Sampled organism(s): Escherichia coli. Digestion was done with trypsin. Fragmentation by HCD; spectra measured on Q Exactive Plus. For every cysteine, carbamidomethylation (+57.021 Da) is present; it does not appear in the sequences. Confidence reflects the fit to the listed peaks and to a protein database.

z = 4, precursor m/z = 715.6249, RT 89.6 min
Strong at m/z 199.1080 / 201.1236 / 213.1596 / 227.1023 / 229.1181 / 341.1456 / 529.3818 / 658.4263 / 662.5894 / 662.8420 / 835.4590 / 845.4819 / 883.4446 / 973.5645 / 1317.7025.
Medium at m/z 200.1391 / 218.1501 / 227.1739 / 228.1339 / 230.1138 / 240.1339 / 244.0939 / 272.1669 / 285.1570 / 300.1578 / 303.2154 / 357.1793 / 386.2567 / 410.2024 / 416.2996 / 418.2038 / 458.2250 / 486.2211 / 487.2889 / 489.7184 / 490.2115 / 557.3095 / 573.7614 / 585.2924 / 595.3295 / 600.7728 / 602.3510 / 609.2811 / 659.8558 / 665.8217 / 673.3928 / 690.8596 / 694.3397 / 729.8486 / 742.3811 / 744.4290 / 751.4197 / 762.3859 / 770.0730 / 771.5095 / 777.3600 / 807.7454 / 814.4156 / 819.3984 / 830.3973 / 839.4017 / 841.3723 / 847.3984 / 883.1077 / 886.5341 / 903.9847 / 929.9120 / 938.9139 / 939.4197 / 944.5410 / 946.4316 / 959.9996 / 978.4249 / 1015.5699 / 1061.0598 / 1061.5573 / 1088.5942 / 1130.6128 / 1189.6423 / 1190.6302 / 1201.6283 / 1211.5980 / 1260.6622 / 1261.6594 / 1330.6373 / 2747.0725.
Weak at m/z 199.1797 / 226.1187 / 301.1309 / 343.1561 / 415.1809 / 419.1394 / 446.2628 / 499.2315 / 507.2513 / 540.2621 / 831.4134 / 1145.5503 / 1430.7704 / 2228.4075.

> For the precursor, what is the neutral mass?
It comes to 2858.470 Da, via (m/z − 1.00728) × 4.

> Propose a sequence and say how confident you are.
VLPENWWQHPAALGATDSDIEIIKR
Certainty: 0.99
Could also be: none found

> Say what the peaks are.
200.1391 [y3-NH3^2+] | 213.1596 [b2] | 230.1138 [internal GAT] | 240.1339 [internal PAA] | 303.2154 [y2] | 341.1456 [internal PEN] | 386.2567 [y6^2+] | 416.2996 [y3] | 419.1394 [internal TDSD] | 487.2889 [y8^2+] | 529.3818 [y4] | 557.3095 [y16^3+] | 595.3295 [y10^2+] | 658.4263 [y5] | 662.5894 [y23^4+] | 662.8420 [y23^4+ isotope] | 690.8596 [y24^4+] | 751.4197 [y14^2+] | 771.5095 [y6] | 807.7454 [y21^3+] | 835.4590 [y16^2+] | 883.1077 [y23^3+] | 883.4446 [y23^3+ isotope] | 886.5341 [y7] | 903.9847 [y17^2+] | 973.5645 [y8] | 1061.0598 [y19^2+] | 1061.5573 [y19^2+ isotope] | 1088.5942 [y9] | 1189.6423 [y10] | 1260.6622 [y11] | 1261.6594 [y11 isotope] | 1317.7025 [y12] | 1430.7704 [y13]